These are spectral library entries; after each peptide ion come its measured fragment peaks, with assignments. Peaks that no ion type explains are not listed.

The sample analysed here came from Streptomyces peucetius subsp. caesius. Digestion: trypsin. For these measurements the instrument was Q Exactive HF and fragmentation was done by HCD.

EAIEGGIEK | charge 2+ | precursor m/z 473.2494
84.045 10 E-H2O immonium
84.081 13 K-NH3 immonium
86.097 100 L/I immonium
102.055 14 a1+
129.102 18 y1-H2O+
130.086 10 y1-NH3+
147.113 14 y1+
157.133 8 internal AI-CO
173.093 15 a2+
183.077 14 b2-H2O+
185.129 6 internal AI
201.087 10 b2+
215.140 3 internal IE-CO
228.134 5 internal GGI
243.134 8 internal IE
258.145 11 y2-H2O+
276.157 14 y2+
296.162 3 b3-H2O+
357.175 4 internal IEGG
446.260 4 y4+
503.282 35 y5+
614.313 11 y6-H2O+
632.326 30 y6+
745.411 6 y7+
Chance of being right: 99%

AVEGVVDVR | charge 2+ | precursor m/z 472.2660
72.082 59 V immonium
84.045 4 E-H2O immonium
102.055 5 E immonium
112.087 2 R-NH3 immonium
143.118 100 a2+
158.093 3 y1-NH3+
169.060 2 internal EG-H2O
171.113 37 b2+
175.119 17 y1+
187.071 4 internal EG
201.123 5 internal VE-CO
215.104 2 internal VD
229.118 2 internal VE
257.158 3 y2-NH3+
268.131 2 internal VEG-H2O
274.188 76 y2+
286.140 4 internal VEG
357.175 2 b4+
389.215 13 y3+
488.284 11 y4+
644.373 24 y6+
755.403 3 y7-H2O+
773.417 21 y7+
Chance of being right: 99%

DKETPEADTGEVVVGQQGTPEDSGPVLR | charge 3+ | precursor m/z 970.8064
226.119 8 b2-H2O+
227.104 17 b2-NH3+
244.130 8 b2+
257.124 7 internal QQ
270.109 6 internal ADT-H2O
285.157 13 internal VGQ
286.141 7 b5++
287.136 8 internal QGT
288.120 7 internal ADT
288.203 15 y2+
298.140 7 internal PEA
314.145 12 internal GQQ
342.132 6 internal PED
355.161 7 b3-H2O+
373.173 7 b3+
387.189 11 internal TGEV
413.167 17 internal PEAD
456.212 10 b4-H2O+
474.222 27 b4+
484.325 13 y4+
485.255 28 y9++
514.217 6 b10-NH3++
541.347 19 y5+
587.252 10 b11++
619.316 6 y12-H2O++
628.379 78 y6+
636.787 12 b12++
683.334 6 y13-H2O++
686.322 6 b13++
743.406 31 y7+
771.352 12 b7+
872.445 15 y8+
886.374 10 b8+
962.492 9 y19++
1070.546 24 y10+
1109.556 17 y11-H2O+
1127.570 100 y11+
1155.491 6 b11-H2O+
1173.492 37 b11+
1237.616 8 y12-H2O+
1238.604 20 y12-NH3+
1254.549 8 b12-H2O+
1255.625 24 y12+
1272.560 39 b12+
1353.625 12 b13-H2O+
1366.660 6 y13-NH3+
1371.633 36 b13+
1422.703 9 y14-H2O+
1423.696 10 y14-NH3+
1440.704 39 y14+
1452.691 6 b14-H2O+
1470.700 18 b14+
1527.718 6 b15+
1539.782 15 y15+
Chance of being right: 99%